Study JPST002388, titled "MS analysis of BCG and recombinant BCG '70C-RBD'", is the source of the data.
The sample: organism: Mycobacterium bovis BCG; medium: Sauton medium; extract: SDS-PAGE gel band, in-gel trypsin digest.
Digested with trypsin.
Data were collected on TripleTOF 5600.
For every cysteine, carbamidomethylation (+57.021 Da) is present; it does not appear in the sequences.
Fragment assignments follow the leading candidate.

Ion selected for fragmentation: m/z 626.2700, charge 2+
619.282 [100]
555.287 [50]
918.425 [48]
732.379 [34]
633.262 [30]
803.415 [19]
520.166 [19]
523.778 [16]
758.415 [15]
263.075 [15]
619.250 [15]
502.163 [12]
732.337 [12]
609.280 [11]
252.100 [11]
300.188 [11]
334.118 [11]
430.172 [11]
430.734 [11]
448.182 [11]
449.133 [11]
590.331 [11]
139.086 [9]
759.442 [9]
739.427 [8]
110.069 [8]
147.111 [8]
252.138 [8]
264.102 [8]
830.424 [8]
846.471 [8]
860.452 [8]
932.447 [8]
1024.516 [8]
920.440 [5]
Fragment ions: 449.133 (b4); 502.163 (b5-H2O); 520.166 (b5); 555.287 (y5-CH4SO); 619.282 (y5); 633.262 (b6); 732.379 (y6); 803.415 (y7); 918.425 (y8)
Proposed peptide: ADM[Oxidation]DALPM[Oxidation]AER
Conf.: 90%
Theoretical neutral mass: 1250.5271 Da
Precursor mass error: -1.3 ppm
Bond coverage: 4 of 10
Measured neutral mass: 1250.525 Da
Order taken from the database: A1-M3, P7-R11